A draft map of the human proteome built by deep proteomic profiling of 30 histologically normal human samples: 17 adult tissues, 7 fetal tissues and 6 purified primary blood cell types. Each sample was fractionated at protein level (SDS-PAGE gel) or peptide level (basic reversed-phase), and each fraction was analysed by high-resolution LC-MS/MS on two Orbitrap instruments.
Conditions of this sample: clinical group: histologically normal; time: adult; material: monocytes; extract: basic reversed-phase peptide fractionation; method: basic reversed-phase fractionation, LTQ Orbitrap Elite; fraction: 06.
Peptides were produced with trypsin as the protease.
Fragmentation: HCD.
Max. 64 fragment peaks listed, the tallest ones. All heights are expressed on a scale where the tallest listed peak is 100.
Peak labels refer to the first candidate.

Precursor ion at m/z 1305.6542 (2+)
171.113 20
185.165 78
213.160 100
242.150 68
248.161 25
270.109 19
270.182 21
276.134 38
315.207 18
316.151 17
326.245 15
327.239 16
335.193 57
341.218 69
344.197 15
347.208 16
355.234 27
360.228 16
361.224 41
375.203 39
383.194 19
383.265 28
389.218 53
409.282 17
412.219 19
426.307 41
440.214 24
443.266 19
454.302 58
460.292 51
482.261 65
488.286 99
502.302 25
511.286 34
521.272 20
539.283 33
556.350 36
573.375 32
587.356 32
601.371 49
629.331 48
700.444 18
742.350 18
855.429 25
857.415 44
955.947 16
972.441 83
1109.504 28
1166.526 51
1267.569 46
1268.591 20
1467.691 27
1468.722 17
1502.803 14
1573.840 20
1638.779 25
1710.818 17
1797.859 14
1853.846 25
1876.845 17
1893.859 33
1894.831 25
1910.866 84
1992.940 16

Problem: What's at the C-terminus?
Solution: K, that is, lysine.

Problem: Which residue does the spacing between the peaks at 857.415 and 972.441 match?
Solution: The gap is 115.026, which matches asparagine (N) with deamidation, residue mass 115.027.

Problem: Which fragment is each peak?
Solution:
ion	m/z
y2 +TK	248.161
y3 +S	335.193
y4 +F	482.261
y5 +F	629.331
y7 +NN	857.415
y8 +N[Deamidated]	972.441
y9 +H	1109.504
y10 +G	1166.526
y11 +T	1267.569
y13 +SL	1467.691
y18	1853.846
y19 +G	1910.866
y19 2+	955.947
b2 +LV	213.160
b3 +L	326.245
b4 +G	383.265
b5 +A	454.302
b6 +F	601.371
b7 +V	700.444
y19-NH3	1893.859
a2	185.165
a5	426.307
a6	573.375
internal LG	171.113
internal LGA	242.150
internal VLG	270.182
internal GAF	276.134
internal VLGA	341.218
internal GAFV	375.203
internal LGAF	389.218

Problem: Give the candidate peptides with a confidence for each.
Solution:
1. LVLGAFVGGSAGNSLTGHN[Deamidated]NNFFSTK (confidence 0.95)

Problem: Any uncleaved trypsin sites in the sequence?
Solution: Zero.

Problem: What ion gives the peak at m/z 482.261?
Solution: Identity of m/z 482.261: y4 - the last 4 residues (FSTK), charge 1+.